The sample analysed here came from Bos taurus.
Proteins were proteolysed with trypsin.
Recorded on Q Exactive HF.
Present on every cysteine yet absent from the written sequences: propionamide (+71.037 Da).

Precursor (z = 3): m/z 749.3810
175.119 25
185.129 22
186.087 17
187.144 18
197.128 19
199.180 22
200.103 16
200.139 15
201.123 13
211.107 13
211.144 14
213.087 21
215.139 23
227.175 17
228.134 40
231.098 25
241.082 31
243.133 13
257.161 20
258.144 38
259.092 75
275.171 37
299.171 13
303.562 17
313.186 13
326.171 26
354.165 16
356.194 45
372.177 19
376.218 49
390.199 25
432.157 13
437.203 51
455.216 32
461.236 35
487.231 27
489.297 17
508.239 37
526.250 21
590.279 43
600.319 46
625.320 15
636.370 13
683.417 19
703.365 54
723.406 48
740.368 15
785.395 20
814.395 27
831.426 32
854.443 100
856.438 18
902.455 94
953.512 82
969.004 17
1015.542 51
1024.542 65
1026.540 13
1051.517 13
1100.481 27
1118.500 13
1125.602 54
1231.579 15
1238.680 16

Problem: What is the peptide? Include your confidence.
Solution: VQQMIGQMDSLLAQLEADQK (very likely, 90%)

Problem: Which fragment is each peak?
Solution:
275.171,y2
390.199,y3
461.236,y4
590.279,y5
703.365,y6
831.426,y7
902.455,y8
1015.542,y9
228.134,b2
356.194,b3
487.231,b4
600.319,b5
785.395,b7
1118.500,b10
1231.579,b11
257.161,y2-H2O
258.144,y2-NH3
814.395,y7-NH3
211.107,b2-NH3
1100.481,b10-H2O
200.139,a2
299.171,int. IGQ
313.186,int. LAQ
432.157,int. GQMD

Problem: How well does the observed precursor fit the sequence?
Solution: The error is +5.7 ppm relative to the theoretical m/z of 749.3767.

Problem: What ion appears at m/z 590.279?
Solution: The ion y5 accounts for m/z 590.279: the last 5 residues (EADQK), charge 1+.

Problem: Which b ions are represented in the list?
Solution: b2, b3, b4, b5, b7, b10 and b11.